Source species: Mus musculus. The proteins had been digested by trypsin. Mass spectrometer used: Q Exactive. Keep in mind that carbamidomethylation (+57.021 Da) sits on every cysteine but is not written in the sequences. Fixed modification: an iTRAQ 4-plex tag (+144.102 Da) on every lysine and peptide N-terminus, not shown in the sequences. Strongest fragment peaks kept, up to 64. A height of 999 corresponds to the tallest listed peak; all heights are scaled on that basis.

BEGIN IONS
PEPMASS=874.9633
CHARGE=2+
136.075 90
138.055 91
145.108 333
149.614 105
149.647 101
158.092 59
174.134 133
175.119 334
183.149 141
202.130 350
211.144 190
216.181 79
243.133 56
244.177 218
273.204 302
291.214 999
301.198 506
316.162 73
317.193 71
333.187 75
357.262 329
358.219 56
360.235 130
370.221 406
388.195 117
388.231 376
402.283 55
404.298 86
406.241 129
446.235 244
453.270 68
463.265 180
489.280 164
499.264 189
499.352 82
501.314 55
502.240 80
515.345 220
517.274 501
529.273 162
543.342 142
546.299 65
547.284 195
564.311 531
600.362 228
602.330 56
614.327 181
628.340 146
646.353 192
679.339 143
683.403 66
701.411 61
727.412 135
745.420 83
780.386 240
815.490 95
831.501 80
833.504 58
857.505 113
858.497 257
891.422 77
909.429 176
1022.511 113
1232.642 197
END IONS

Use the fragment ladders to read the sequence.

The precursor at m/z 874.9633 with charge 2+ has a neutral mass of 1747.912 Da.

y ladder from the C-terminus, baseline water + proton = 19.018:
y1 291.214: +272.196 = K(+144.10)
y2 406.241: +115.027 = D
y3 463.265: +57.024 = G
y4 564.311: +101.046 = T
y5 679.339: +115.028 = D
y6 780.386: +101.047 = T
y7 909.429: +129.043 = E
y8 1022.511: +113.082 = L/I
y10 1232.642: +210.131 = a mass that would fit L/I + P
From the last y ion to the whole peptide (MH+): 516.28 = a gap consistent with W + W, after taking off the terminal +144.10

b ions: N-terminus first, starting mass one proton (1.007):
b1 202.130: +201.123 = G with the terminal +144.10
b2 301.198: +99.068 = V
b3 388.231: +87.033 = S
b4 517.274: +129.043 = E
b5 614.327: +97.053 = P
b6 727.412: +113.085 = L/I

The peptide that matches is GVSEPLLETDTGDK, with a calculated mass of 1747.908 Da. The steps do not tell L from I, so the letters chosen there are not shown by the ladders.

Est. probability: 99%
Peak annotations:
  145.11 intact tag
  174.13 a1
  183.15 int(PL-28)
  202.13 b1
  211.14 int(PL)
  243.13 int(LE)
  273.20 a2
  291.21 y1
  301.20 b2
  360.24 a3
  370.22 b3-18
  388.23 b3
  406.24 y2
  446.24 y3-17
  453.27 int(EPLL)
  463.27 y3
  489.28 a4
  499.26 b4-18
  517.27 b4
  546.30 y4-18
  547.28 y4-17
  564.31 y4
  614.33 b5
  679.34 y5
  727.41 b6
  780.39 y6
  891.42 y7-18
  909.43 y7
  1022.51 y8
  1232.64 y10